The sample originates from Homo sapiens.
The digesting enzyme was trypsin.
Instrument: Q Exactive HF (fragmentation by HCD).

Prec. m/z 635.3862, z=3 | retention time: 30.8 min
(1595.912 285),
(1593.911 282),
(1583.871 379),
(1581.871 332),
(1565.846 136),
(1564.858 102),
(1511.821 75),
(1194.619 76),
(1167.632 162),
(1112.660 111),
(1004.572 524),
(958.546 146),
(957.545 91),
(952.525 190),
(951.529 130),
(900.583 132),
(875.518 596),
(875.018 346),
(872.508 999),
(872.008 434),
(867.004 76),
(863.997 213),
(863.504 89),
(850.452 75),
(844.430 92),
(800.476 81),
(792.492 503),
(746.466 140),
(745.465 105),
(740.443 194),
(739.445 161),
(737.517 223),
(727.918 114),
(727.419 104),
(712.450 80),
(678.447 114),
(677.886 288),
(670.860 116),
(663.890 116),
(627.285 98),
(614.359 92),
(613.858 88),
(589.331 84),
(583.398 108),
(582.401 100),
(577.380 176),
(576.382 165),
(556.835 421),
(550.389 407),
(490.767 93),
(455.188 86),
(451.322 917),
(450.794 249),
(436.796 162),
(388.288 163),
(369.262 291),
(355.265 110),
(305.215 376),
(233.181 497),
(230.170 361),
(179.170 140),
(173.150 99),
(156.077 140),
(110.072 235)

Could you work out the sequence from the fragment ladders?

The precursor has m/z 635.3862 and charge 3+, which gives a neutral mass of 1903.137 Da.

Beginning at water plus a proton (19.018), read the y ions from the C-terminus:
y1 451.322: +432.304 = K(+304.21)
y2 550.389: +99.067 = V
y3 678.447: +128.058 = Q
y4 792.492: +114.045 = N
y6 1004.572: +212.080 = a gap that could be D + P
y7 1167.632: +163.060 = Y
Step from the final y ion to the whole peptide (MH+): 736.51 = K(+304.21) with the terminal +304.21

b series (read from the N-terminus; start 1.007, a proton):
b1 737.517: +736.510 = K(+304.21) with the terminal +304.21
b2 900.583: +163.066 = Y
b4 1112.660: +212.077 = a gap that could be D + P

The steps fix [TMTpro]-K[TMTpro]Y<212.077>NQVK[TMTpro], where a mass stands for residues that they leave open.

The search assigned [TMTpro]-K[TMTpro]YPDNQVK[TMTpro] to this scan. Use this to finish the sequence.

PD accounts for the 212.077 gap (calc. 212.080).
The whole peptide comes to 1903.135 Da, against 1903.137 measured.

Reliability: very high, 99%
Assigned peaks: y1 (451.322) | y6 (1004.572) | y4 (792.492) | b4²⁺ (556.835) | y2 (550.389) | whole tag (305.215) | b1²⁺ (369.262) | b6²⁺ (677.886) | b2²⁺ (450.794) | b1 (737.517) | y7 (1167.632) | b2 (900.583) | y3 (678.447) | b7²⁺ isotope (727.918) | b4 (1112.660) | b7²⁺ (727.419) | b5²⁺ isotope (614.359) | b5²⁺ (613.858) | internal PDNQ (455.188)